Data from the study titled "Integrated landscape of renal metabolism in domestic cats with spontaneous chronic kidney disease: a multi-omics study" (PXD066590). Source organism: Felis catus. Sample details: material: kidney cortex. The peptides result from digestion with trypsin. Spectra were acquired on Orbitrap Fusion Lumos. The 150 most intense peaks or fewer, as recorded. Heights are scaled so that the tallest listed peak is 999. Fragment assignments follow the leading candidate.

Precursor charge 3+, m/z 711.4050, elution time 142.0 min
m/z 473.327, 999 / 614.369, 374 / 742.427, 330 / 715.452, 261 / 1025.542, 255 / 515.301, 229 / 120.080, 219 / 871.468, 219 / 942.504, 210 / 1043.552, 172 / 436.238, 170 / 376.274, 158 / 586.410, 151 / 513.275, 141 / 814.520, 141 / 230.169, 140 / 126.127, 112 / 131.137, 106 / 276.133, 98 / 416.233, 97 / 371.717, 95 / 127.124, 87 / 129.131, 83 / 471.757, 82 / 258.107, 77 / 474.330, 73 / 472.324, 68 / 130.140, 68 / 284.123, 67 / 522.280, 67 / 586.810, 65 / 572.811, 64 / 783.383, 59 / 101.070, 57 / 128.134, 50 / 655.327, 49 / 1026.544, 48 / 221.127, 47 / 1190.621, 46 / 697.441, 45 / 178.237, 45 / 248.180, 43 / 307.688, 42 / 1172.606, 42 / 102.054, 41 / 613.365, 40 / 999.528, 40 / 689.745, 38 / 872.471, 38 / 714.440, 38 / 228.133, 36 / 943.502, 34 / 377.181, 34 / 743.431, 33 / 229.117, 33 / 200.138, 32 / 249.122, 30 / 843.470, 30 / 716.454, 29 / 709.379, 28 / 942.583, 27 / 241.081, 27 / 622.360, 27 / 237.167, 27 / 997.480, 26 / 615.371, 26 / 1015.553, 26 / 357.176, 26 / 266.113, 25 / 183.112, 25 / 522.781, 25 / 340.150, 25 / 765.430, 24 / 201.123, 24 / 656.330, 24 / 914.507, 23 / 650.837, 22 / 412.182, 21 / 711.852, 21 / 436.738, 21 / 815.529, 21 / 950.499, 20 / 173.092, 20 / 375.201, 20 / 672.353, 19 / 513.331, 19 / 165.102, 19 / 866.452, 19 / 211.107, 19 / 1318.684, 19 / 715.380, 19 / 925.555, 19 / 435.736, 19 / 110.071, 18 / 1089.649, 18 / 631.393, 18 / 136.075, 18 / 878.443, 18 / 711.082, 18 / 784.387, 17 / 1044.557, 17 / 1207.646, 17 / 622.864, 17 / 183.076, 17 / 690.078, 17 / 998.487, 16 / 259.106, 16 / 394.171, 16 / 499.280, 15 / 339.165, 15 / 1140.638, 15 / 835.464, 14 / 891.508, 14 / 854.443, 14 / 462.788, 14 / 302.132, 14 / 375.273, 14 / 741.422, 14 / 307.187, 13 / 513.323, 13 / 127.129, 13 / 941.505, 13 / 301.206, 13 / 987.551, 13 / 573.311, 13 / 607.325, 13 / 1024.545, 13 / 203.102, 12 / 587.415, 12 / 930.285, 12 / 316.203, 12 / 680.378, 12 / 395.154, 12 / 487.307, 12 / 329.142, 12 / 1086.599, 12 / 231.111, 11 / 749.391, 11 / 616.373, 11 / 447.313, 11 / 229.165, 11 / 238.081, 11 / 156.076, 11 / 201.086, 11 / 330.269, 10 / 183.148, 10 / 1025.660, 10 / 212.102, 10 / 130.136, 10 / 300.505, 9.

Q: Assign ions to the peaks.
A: 376.274 = y1 | 473.327 = y2 | 237.167 = y2++ | 586.410 = y3 | 715.452 = y4 | 814.520 = y5 | 942.583 = y6 | 1089.649 = y7 | 301.206 = b1 | 416.233 = b2 | 515.301 = b3 | 614.369 = b4 | 742.427 = b5 | 871.468 = b6 | 942.504 = b7 | 1043.552 = b8 | 1190.621 = b9 | 1318.684 = b10 | 697.441 = y4-H2O | 925.555 = y6-NH3 | 462.788 = y6-H2O++ | 622.360 = y9-H2O++ | 854.443 = b6-NH3 | 1025.542 = b8-H2O | 1172.606 = b9-H2O | 487.307 = a3 | 843.470 = a6 | 914.507 = a7 | 1015.553 = a8 | 173.092 = int AT | 183.076 = int EA-H2O | 200.138 = int VQ-CO | 201.086 = int EA | 201.123 = int VE-CO | 211.107 = int VE-H2O | 221.127 = int TF-CO | 228.133 = int VQ | 229.117 = int VE | 231.111 = int TF-H2O | 249.122 = int TF | 258.107 = int QE | 276.133 = int FQ | 284.123 = int EAT-H2O | 302.132 = int EAT | 329.142 = int QEA | 339.165 = int VQE-H2O | 357.176 = int VQE | 375.201 = int FQV | 377.181 = int TFQ | 101.070 = immonium Q | 102.054 = immonium E | 120.080 = immonium F | 230.169 = intact tag | 126.127 = tag reporter | 127.124 = tag reporter | 127.129 = tag reporter | 128.134 = tag reporter | 129.131 = tag reporter | 130.136 = tag reporter | 130.140 = tag reporter | 131.137 = tag reporter | 474.330 = y2 iso1 | 587.415 = y3 iso1 | 615.371 = b4 iso1 | 616.373 = b4 iso2 | 622.864 = y9-H2O++ iso1 | 716.454 = y4 iso1 | 743.431 = b5 iso1 | 815.529 = y5 iso1 | 872.471 = b6 iso1 | 943.502 = b7 iso1 | 1026.544 = b8-H2O iso1 | 1044.557 = b8 iso1

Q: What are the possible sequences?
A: {"(tmt)-ADVVQEATFQVELPK(tmt)": 0.99}

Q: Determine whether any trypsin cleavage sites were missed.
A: No site was missed.